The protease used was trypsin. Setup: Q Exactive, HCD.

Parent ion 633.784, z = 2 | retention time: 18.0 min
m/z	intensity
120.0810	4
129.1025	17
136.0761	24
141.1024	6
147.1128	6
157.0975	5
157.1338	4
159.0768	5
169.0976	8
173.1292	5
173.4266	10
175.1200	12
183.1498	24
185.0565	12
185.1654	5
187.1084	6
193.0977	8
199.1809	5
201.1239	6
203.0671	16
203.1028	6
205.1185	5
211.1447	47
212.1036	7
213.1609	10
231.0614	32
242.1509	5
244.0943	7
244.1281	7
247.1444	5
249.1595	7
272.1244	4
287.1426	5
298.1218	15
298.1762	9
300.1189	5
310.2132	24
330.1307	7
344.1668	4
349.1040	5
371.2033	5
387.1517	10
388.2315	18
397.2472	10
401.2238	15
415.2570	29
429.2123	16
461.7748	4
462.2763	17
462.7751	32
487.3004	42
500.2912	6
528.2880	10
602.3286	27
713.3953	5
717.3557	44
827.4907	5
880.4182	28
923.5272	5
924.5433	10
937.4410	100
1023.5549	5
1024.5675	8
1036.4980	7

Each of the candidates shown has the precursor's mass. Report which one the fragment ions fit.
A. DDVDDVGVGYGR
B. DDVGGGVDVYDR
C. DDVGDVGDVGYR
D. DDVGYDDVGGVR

Option D.

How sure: 0.99
Fragment assignments: int VG-CO = 129.1025 | Imm-Y = 136.0761 | int VG = 157.0975 | y1 = 175.1200 | a2 = 203.0671 | b2 = 231.0614 | int DVG = 272.1244 | b3 = 330.1307 | y4-NH3 = 371.2033 | b4 = 387.1517 | y4 = 388.2315 | y5 = 487.3004 | y6 = 602.3286 | y7 = 717.3557 | y8 = 880.4182 | y9 = 937.4410